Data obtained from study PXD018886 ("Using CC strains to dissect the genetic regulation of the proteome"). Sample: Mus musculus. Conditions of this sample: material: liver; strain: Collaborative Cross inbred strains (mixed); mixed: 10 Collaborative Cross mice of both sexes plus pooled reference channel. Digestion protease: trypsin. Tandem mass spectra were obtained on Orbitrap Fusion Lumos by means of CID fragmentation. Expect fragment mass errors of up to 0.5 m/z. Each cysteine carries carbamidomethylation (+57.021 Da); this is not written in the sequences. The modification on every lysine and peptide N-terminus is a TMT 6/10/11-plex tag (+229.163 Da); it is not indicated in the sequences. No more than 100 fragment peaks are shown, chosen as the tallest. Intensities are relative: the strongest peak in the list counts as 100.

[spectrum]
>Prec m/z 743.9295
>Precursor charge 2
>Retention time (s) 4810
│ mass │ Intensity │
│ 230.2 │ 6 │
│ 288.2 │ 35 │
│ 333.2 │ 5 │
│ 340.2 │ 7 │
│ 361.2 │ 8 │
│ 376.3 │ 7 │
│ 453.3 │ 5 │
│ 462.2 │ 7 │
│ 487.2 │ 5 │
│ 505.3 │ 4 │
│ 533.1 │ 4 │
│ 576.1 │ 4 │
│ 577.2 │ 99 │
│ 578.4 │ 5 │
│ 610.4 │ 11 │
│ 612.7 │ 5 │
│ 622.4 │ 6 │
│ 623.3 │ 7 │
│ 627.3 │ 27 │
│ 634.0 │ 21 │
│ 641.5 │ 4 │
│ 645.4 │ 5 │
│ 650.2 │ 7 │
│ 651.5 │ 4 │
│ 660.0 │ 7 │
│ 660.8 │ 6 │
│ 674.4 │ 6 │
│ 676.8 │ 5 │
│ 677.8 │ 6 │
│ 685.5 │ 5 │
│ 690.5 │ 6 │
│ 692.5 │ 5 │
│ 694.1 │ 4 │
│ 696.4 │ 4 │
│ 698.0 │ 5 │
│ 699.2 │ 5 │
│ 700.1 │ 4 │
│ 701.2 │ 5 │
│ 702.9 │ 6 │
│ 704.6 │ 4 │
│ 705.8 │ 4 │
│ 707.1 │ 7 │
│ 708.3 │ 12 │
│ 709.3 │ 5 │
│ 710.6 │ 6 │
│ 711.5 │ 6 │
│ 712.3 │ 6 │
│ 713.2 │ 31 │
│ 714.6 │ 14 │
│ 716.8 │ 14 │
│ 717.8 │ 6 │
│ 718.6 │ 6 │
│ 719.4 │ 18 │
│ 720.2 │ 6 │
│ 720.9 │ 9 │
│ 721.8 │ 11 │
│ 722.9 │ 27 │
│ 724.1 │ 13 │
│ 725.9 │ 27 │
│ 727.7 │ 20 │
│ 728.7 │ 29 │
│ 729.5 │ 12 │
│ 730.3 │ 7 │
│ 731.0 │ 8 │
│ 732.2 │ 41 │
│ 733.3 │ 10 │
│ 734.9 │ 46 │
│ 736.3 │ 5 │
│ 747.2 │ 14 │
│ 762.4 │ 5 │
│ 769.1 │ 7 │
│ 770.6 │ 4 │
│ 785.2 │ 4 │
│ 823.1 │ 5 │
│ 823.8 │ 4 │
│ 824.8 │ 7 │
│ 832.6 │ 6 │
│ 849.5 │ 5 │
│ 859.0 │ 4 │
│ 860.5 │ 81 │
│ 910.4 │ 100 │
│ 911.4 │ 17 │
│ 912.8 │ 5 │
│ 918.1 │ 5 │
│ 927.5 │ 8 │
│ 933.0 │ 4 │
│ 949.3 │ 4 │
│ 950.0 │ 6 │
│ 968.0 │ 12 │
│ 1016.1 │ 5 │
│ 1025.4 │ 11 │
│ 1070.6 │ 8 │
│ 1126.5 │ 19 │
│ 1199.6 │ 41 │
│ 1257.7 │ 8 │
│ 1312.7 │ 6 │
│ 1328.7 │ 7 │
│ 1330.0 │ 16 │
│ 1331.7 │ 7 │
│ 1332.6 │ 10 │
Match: MTDGLIPLEIR (99%)
Theoretical neutral mass: 1485.8428 Da
Bond coverage: 9 of 10
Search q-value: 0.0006
Precursor neutral mass: 1485.844 Da
Peptide ends: one end was not made by the enzyme
Residues whose order the peaks leave open: P7-L8
Assigned peaks:
- y2, 288.2
- y5, 627.3
- y8, 910.4
- y9, 1025.4
- y10, 1126.5
- b1, 361.2
- b2, 462.2
- b3, 577.2
- b4, 634.0
- b5, 747.2
- b6, 860.5
- b8, 1070.6
- b9, 1199.6
- b10, 1312.7
- y5-17, 610.4
- a1, 333.2
- a5, 719.4
- precursor-18^2, 734.9
- b3 M+1, 578.4
- y8 M+1, 911.4